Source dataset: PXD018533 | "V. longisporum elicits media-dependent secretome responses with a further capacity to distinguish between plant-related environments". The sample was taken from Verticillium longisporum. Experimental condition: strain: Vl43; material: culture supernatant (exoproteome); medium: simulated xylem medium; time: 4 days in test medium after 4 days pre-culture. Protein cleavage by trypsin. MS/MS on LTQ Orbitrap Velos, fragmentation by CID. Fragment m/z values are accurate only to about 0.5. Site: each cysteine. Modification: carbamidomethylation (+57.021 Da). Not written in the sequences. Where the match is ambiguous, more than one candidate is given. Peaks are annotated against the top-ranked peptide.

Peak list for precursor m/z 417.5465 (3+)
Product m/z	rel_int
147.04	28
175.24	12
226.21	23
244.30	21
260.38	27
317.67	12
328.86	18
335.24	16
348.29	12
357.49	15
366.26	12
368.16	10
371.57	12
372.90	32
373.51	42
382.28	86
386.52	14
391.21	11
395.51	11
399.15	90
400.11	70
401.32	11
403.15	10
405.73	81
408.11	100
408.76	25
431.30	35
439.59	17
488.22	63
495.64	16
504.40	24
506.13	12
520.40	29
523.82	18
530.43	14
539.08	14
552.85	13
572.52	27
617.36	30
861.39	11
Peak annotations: 147.04 is y1 | 226.21 is b2-H2O | 244.30 is b2 | 260.38 is y2 | 317.67 is b5(2+) | 366.26 is y6(2+) | 373.51 is y3 | 382.28 is b6(2+) | 391.21 is b3 | 488.22 is y4 | 504.40 is y8(2+) | 520.40 is b4 | 552.85 is b9(2+) | 617.36 is y5
Hits:
- DKFENEDLIK	99%
Mods: none; Calculated monoisotopic mass: 1249.6190 Da; Matched intensity: 37%; Measured neutral mass: 1249.618 Da; Residues the ladder does not order: D1-K2